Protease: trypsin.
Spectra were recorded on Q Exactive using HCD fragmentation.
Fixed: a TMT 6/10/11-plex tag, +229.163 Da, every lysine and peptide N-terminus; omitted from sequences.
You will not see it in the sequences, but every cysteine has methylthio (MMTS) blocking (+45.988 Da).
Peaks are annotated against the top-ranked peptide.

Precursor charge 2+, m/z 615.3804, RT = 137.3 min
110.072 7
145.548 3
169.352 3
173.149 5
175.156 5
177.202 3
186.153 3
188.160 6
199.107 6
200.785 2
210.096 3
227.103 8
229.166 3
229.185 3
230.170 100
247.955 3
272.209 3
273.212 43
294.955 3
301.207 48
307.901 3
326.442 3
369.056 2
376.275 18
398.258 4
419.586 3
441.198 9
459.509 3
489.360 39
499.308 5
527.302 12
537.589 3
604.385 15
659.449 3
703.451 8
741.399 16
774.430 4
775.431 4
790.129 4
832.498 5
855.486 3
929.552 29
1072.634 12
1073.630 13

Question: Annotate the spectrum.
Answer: 376.275 = y1 +K, 489.360 = y2 +L, 604.385 = y3 +D, 703.451 = y4 +V, 832.498 = y5 +E, 929.552 = y6 +P, 301.207 = b1 +A, 398.258 = b2 +P, 527.302 = b3 +E, 741.399 = b5 +VD, 273.212 = a1, 499.308 = a3, 199.107 = internal-PE-CO, 227.103 = internal-PE, 441.198 = internal-PEVD, 230.170 = tag ion

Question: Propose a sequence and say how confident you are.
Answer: APEVDLK
Conf.: 99%

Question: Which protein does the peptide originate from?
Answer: AHNAK nucleoprotein (G1U7K4), residues 2102 to 2108 (shared; other genes: 3).